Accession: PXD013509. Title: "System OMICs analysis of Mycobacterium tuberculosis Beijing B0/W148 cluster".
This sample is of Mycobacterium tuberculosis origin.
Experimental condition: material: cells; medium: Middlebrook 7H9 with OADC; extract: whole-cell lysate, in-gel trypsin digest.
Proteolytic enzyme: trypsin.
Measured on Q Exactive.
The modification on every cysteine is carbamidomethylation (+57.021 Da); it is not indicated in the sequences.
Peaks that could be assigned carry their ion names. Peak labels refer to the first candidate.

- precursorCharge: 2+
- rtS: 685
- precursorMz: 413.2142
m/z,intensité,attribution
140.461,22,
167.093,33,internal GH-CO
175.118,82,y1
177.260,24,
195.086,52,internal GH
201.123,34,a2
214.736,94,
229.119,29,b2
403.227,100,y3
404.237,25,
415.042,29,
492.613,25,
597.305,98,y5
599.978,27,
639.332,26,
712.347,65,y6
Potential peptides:
1) LDGHVER (95%)
Chemical formula: C34H56N12O12 | Calculated mass: 824.4141 Da | Share of listed intensity explained: 64% | Bond coverage: 4 of 6 | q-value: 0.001 | From protein: Acyl-CoA dehydrogenase (fadE8, A0A655AFW7) | Protein's organism: Mycobacterium tuberculosis | Order taken from the database: G3-H4, V5-E6